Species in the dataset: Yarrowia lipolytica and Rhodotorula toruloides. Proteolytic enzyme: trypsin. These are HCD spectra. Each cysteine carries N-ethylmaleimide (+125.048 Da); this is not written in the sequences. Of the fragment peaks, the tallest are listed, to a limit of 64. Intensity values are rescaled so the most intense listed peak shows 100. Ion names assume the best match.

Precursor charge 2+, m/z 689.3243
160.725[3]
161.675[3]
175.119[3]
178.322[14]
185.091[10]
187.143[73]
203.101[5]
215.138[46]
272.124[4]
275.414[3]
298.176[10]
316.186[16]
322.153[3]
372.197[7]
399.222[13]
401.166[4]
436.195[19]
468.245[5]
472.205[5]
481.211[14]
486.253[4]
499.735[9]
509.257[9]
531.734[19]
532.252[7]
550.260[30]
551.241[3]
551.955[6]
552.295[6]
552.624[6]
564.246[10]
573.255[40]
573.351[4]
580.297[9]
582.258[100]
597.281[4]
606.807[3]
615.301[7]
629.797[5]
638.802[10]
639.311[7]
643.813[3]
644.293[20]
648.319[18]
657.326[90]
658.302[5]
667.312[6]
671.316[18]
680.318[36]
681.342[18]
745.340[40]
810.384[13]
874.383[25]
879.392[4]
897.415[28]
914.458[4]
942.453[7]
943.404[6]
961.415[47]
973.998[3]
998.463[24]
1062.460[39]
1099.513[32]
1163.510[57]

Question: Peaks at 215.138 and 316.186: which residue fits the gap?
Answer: Between the peaks lies a gap of 101.048, matching threonine (T), for which the residue mass is 101.048.

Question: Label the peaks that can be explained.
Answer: 175.119 y1; 322.153 y2; 436.195 y3; 573.255 y4; 644.293 y5; 745.340 y6; 874.383 y7; 961.415 y8; 481.211 y8++; 1062.460 y9; 531.734 y9++; 1163.510 y10; 582.258 y10++; 638.802 y11++; 215.138 b2; 316.186 b3; 942.453 b9; 372.197 y3-CH4SO; 509.257 y4-CH4SO; 580.297 y5-CH4SO; 681.342 y6-CH4SO; 810.384 y7-CH4SO; 897.415 y8-CH4SO; 943.404 y8-H2O; 472.205 y8-H2O++; 998.463 y9-CH4SO; 499.735 y9-CH4SO++; 1099.513 y10-CH4SO; 550.260 y10-CH4SO++; 629.797 y11-H2O++; 298.176 b3-H2O; 399.222 b4-H2O; 486.253 b5-H2O; 615.301 b6-H2O; 187.143 a2; 914.458 a9; 657.326 p-CH4SO++; 680.318 p-H2O++; 185.091 int. TT-H2O; 203.101 int. TT

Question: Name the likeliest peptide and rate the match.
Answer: TLTTSETAHNM(ox)R [99%]